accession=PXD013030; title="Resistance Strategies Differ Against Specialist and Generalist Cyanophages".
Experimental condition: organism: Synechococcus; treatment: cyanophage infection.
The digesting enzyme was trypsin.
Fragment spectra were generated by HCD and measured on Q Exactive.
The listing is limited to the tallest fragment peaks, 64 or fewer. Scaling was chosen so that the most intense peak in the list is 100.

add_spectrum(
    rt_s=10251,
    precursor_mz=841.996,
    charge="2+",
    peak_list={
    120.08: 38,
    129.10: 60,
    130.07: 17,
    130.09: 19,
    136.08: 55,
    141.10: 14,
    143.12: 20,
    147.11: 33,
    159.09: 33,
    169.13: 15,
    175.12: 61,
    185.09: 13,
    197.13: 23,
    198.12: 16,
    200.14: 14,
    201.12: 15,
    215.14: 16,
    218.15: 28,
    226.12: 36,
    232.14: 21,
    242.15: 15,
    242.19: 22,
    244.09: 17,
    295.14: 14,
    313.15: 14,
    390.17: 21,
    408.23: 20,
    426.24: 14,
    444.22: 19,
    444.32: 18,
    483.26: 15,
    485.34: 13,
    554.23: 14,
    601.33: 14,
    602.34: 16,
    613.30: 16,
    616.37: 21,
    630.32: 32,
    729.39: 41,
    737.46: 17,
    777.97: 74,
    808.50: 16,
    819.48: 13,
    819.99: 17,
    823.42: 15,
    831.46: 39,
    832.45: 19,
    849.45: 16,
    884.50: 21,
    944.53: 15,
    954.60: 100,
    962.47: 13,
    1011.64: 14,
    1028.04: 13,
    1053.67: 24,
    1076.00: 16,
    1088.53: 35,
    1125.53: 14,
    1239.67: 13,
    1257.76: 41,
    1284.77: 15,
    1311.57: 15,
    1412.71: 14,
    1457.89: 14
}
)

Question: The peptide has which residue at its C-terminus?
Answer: Lysine (K).

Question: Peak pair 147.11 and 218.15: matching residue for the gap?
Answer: gap=71.04; residue=alanine (A); residue mass=71.04

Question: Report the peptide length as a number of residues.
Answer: 16 residues.

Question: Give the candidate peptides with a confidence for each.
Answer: [Carbamidomethyl]-APSLGFVPLKGDILAK (85%)

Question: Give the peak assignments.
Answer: 120.08 is imm(F) | 129.10 is y1-H2O | 130.09 is y1-NH3 | 147.11 is y1 | 169.13 is internal VP-CO | 185.09 is internal PS | 197.13 is internal VP | 198.12 is a2 | 200.14 is y2-H2O | 201.12 is y2-NH3 | 218.15 is y2 | 226.12 is b2 | 242.19 is internal LK | 295.14 is b3-H2O | 313.15 is b3 | 408.23 is b4-H2O | 426.24 is b4 | 444.32 is y4 | 483.26 is b5 | 601.33 is internal PSLGFV | 616.37 is y6 | 630.32 is b6 | 729.39 is b7 | 777.97 is y15^2 | 954.60 is y9 | 1053.67 is y10 | 1239.67 is b12 | 1257.76 is y12 | 1457.89 is y14

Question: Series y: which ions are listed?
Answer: y1, y2, y4, y6, y9, y10, y12, y14 and y15.

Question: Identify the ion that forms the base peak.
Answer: m/z 954.60 corresponds to y9, i.e. the last 9 residues (PLKGDILAK), charge 1+.

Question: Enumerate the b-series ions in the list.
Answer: b2, b3, b4, b5, b6, b7 and b12.